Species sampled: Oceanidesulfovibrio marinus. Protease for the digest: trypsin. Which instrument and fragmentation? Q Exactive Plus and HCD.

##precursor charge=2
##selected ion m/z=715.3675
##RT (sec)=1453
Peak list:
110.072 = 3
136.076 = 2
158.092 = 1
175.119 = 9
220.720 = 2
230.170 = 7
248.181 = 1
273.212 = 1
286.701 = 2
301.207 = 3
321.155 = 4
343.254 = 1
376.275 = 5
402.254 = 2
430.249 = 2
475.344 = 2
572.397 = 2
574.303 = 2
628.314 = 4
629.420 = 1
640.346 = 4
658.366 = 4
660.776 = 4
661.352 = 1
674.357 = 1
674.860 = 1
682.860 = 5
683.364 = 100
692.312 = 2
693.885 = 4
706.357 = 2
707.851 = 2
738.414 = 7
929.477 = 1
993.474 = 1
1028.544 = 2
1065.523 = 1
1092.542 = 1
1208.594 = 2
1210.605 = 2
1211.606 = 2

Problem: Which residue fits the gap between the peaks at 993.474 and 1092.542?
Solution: Here the gap is 99.068, a match for valine (V) with its residue mass of 99.068.

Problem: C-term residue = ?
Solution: R, that is, arginine.

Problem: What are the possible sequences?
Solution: (tmt)-AEM(ox)DTSLVYR
Match probability: 0.99
Not ruled out: none in contention

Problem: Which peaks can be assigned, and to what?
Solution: 683.36 (prec-CH4SO++), 175.12 (y1), 738.41 (y6), 230.17 (whole tag), 628.31 (b4-CH4SO), 321.16 (y2-NH3), 301.21 (b1), 430.25 (b2), 706.36 (prec-H2O++), 402.25 (a2), 692.31 (b4), 1028.54 (b8-CH4SO), 136.08 (imm. Y), 1065.52 (y9-CH4SO), 929.48 (b7-CH4SO), 273.21 (a1), 158.09 (y1-NH3), 1092.54 (b8), 993.47 (b7)

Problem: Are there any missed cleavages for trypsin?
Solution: None were missed.